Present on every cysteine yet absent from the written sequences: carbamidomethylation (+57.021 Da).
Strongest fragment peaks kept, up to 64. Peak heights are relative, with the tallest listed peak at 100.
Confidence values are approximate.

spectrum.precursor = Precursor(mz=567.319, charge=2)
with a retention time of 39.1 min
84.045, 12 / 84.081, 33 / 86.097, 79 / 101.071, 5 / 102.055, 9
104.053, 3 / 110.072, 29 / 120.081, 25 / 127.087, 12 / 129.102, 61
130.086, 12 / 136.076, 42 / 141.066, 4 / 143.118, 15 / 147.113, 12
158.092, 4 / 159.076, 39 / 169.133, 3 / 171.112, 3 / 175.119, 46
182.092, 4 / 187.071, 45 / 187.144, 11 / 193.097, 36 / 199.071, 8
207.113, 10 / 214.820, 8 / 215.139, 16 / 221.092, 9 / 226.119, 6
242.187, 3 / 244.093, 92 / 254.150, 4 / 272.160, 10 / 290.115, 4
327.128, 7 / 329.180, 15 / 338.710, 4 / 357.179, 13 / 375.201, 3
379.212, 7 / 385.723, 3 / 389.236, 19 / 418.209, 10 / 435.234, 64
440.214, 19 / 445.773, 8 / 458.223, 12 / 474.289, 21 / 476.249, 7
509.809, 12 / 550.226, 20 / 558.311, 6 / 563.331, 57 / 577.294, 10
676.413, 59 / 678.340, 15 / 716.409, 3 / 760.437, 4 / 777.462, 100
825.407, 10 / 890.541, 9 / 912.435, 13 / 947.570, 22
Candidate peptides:
#1 DAGLTIKPYR - very strong, 99%
PTMs: none
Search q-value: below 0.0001
Protein: Aspartate aminotransferase (DPMN_173417, A0A9D4E5F0)
Residues: 171-180
Species: Dreissena polymorpha
Measured neutral mass: 1132.623 Da
Order not shown by the fragments: P8-Y9
Fragment assignments: 175.119 [y1], 435.234 [y3], 563.331 [y4], 676.413 [y5], 338.710 [y5²⁺], 777.462 [y6], 389.236 [y6²⁺], 890.541 [y7], 445.773 [y7²⁺], 947.570 [y8], 474.289 [y8²⁺], 509.809 [y9²⁺], 187.071 [b2], 244.093 [b3], 357.179 [b4], 458.223 [b5], 158.092 [y1-NH3], 418.209 [y3-NH3], 760.437 [y6-NH3], 440.214 [b5-H2O], 159.076 [a2], 329.180 [a4], 558.311 [p-H2O²⁺], 143.118 [int(GL-CO)], 171.112 [int(GL)], 187.144 [int(LT-CO)], 215.139 [int(LT)], 242.187 [int(IK)], 254.150 [int(GLT-H2O)], 272.160 [int(GLT)], 84.081 [K-NH3 immonium], 86.097 [L/I immonium], 136.076 [Y immonium]
Likely interfering peptide: GYSFTTTAER (2+, m/z 566.77): 221.092 [b2], 375.201 [y3], 476.249 [y4], 577.294 [y5], 678.340 [y6], 825.407 [y7]

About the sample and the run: This one is from Dreissena polymorpha. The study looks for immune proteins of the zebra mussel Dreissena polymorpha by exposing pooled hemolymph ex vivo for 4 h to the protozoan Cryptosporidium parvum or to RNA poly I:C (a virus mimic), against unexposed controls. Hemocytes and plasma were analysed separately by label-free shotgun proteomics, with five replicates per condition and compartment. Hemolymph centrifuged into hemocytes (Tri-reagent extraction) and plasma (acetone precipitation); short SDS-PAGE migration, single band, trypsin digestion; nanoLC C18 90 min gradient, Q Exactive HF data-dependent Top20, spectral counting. For digestion, trypsin was used. The peptides were measured on Q Exactive HF.